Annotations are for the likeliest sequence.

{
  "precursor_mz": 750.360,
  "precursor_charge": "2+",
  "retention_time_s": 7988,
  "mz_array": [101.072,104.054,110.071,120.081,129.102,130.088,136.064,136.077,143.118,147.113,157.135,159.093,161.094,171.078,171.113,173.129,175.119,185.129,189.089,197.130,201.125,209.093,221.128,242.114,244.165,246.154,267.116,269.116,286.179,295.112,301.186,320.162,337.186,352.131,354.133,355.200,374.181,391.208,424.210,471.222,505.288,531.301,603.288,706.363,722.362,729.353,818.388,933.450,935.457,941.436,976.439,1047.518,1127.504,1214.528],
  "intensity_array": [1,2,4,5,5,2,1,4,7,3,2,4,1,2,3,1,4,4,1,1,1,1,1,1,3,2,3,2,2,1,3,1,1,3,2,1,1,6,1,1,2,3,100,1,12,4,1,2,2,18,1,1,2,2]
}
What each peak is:
175.12: y1+ +R
729.35: y5+
941.44: y7+ +PD
471.22: y7++
1127.50: y8+ +W
1214.53: y9+ +S
185.13: b2+ +LA
286.18: b3+ +T
355.20: b4-H2O+
157.14: a2+
136.08: imm. Y
159.09: imm. W
Top candidate: LATSWPDYYIDR (confident)
PTMs: none | Molecular formula: C70H98N16O21 | Calculated monoisotopic mass: 1498.7092 Da | Explained intensity: 19% | Organism: Homo sapiens | Stretches of unproven order: L1-A2, P6-D7, Y8-D11

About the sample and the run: The sample analysed here came from Homo sapiens. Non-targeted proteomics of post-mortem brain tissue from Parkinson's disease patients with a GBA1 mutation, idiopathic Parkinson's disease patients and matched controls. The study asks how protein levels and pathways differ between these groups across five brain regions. The sample: material: brain tissue; clinical group: control. Digested with trypsin. Peptides were fragmented with HCD and the spectra were recorded on Q Exactive HF.